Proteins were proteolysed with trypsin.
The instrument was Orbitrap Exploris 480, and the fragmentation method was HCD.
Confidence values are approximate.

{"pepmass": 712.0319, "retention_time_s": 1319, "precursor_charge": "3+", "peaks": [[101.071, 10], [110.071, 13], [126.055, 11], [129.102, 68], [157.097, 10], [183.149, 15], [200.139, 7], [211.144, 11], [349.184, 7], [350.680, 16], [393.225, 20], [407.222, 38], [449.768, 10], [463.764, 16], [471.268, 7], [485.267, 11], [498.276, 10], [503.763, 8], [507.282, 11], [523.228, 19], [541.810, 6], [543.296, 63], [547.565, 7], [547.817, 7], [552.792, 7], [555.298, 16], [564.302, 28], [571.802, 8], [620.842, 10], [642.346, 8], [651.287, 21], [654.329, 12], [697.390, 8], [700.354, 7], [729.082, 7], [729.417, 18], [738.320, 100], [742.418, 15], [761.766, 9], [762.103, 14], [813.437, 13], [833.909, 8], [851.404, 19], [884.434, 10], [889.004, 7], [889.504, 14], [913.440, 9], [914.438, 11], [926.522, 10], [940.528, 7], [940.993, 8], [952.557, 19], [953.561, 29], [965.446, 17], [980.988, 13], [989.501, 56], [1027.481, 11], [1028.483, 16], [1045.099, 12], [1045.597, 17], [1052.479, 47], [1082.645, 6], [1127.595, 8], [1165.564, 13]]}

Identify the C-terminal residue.
It is arginine (R).

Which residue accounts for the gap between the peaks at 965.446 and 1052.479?
The residue mass of serine (S) is 87.032, which matches the gap of 87.033.

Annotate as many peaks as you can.
101.071 imm. Q | 110.071 imm. H | 129.102 a2 | 157.097 b2 | 183.149 int. PL-CO | 211.144 int. PL | 349.184 y3 | 485.267 b9 2+ | 523.228 y4 | 541.810 b10 2+ | 642.346 b12 2+ | 651.287 y5 | 700.354 int. PLTHHN | 738.320 y6 | 833.909 y14 2+ | 851.404 y7 | 884.434 y15 2+ | 965.446 y8 | 980.988 y17-NH3 2+ | 989.501 y17 2+ | 1052.479 y9 | 1165.564 y10

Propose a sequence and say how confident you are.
{"GVPLTHHNLLSNISQC[+71.0371]SSR": "90%"}

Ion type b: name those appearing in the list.
b2, b9, b10 and b12.

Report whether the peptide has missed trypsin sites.
None present.

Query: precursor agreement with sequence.
The m/z should be 712.0322 in theory, so the error is -0.5 ppm.

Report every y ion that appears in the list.
y3, y4, y5, y6, y7, y8, y9, y10, y14, y15 and y17.